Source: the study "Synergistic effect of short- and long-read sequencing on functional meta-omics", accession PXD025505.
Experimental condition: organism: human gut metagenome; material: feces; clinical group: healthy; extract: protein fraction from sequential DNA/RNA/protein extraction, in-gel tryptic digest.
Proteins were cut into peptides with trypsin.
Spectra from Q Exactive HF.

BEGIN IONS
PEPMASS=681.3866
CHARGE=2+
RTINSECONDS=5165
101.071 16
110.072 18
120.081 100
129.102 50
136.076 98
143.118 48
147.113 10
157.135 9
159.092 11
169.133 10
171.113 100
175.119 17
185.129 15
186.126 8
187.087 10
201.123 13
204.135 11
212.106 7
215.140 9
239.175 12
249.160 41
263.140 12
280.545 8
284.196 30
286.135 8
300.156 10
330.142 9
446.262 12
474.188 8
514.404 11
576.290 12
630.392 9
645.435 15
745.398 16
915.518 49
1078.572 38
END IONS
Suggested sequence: VALYGIDALIEGK (secure)
Calculated monoisotopic mass: 1360.7602 Da; Bonds covered: 8 of 12; Residues whose order the peaks leave open: V1-A2, G5-I6, A8-L9, I10-E11
Fragment ions: 171.113 is b2, 136.076 is imm Y, 129.102 is y1-H2O, 915.518 is y9, 143.118 is a2, 1078.572 is y10, 284.196 is b3, 745.398 is y7, 185.129 is AL internal, 446.262 is y4, 204.135 is y2, 300.156 is IDA internal, 147.113 is y1, 630.392 is y6, 157.135 is AL-CO internal